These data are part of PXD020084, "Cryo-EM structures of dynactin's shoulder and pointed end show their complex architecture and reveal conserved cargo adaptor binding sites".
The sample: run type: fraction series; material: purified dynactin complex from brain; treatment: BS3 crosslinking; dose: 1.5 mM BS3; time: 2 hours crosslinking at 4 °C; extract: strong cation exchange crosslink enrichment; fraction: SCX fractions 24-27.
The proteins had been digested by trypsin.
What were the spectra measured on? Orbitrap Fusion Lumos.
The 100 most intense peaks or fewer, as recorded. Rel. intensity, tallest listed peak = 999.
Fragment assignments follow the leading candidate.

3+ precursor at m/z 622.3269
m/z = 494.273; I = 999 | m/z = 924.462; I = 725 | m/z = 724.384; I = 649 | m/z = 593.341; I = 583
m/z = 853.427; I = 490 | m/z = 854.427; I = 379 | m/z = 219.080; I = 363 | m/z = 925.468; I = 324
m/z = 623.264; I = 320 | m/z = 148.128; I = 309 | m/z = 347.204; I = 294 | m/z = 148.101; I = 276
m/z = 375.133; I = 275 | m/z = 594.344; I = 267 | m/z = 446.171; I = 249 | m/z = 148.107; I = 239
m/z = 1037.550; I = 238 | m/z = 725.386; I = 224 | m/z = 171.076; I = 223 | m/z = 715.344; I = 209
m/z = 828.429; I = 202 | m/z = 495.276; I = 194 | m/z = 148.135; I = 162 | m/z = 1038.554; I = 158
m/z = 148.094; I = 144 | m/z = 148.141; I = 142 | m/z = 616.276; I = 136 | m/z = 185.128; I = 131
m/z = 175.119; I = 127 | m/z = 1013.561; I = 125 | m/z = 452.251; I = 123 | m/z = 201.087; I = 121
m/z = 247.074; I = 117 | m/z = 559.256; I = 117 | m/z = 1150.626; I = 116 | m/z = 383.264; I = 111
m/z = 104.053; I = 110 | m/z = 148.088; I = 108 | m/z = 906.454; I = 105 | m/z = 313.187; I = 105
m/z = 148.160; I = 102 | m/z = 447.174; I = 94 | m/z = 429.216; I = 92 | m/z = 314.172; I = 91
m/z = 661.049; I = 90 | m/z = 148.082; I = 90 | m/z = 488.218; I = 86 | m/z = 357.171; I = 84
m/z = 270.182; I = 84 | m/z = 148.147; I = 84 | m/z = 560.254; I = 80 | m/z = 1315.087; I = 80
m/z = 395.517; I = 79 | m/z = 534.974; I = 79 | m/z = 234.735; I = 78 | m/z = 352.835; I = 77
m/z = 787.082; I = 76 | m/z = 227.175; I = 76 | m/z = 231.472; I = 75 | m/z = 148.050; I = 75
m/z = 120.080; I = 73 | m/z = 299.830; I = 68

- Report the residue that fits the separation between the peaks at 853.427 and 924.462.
  Measured gap 71.035 versus residue mass 71.037: a match to alanine (A).

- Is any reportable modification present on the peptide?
  Nope.

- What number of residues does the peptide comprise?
  Number of residues: 17.

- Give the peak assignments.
  y1 at 175.119; y3 at 347.204; y4 at 494.273; y5 at 593.341; y6 at 724.384; y7 at 853.427; y8 at 924.462; y9 at 1037.550; y10 at 1150.626; b2 at 247.074; b3 at 375.133; b4 at 446.171; b5 at 559.256; b6 at 616.276; b7 at 715.344; b8 at 828.429; y8-H2O at 906.454; a2 at 219.080; internal AL at 185.128; internal AE at 201.087; internal LL at 227.175; internal LGV at 270.182; internal QAL at 313.187; internal LAE at 314.172; internal LGVL at 383.264; immonium M at 104.053; immonium F at 120.080; b4 M+1 at 447.174; y4 M+1 at 495.276; b5 M+1 at 560.254; y5 M+1 at 594.344; y6 M+1 at 725.386; y7 M+1 at 854.427; y8 M+1 at 925.468; y9 M+1 at 1038.554

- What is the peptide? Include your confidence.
  DMQALGVLLAEMVFATR (prob. 0.99)